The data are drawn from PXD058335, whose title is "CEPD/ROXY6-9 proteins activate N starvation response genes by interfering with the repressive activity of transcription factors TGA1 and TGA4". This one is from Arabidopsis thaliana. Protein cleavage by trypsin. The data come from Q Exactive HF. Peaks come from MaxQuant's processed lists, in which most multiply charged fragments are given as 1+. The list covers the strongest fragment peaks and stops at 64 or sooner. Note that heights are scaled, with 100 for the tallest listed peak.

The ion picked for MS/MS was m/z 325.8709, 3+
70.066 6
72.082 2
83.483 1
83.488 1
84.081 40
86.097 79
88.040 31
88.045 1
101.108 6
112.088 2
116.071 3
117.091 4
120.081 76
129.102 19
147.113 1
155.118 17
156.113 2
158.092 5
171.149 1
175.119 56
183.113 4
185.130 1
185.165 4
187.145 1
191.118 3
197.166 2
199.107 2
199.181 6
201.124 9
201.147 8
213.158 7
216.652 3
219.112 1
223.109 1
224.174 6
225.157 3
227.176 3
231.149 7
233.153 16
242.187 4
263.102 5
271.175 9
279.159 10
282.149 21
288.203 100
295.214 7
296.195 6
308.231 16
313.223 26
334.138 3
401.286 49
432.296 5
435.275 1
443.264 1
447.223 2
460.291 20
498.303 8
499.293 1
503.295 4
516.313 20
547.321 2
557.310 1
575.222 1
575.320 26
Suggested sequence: KLAFDLIR
Probability correct: 0.99
Mods: none
Chemical formula: C46H78N12O11
Monoisotopic mass: 974.5913 Da
Precursor mass error: -0.4 ppm
Intensity explained: 80%
Cleavages seen: 6 of 7
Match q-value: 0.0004
Precursor neutral mass: 974.591 Da
Order not shown by the fragments: K1-L2
Explained peaks:
y2	288.203
imm. L/I	86.097
imm. F	120.081
y1	175.119
y3	401.286
imm. K-NH3	84.081
imm. D	88.040
b3	313.223
b5	575.320
b4	460.291
y4	516.313
b5-H2O^2+	279.159
y2-NH3	271.175
y3^2+	201.147
y4-H2O	498.303
b3-H2O	295.214
b3-NH3	296.195
b2-H2O	224.174
internal LI-CO	199.181
a1	101.108
a4	432.296
internal FD	263.102
y1-NH3	158.092
b2	242.187
internal AFD	334.138
internal AF-CO	191.118
internal LI	227.176
b2-NH3	225.157
imm. R-NH3	112.088
internal LAFD	447.223
a5	547.321
b5-H2O	557.310
internal LA	185.130
internal AF	219.112
b4-NH3	443.264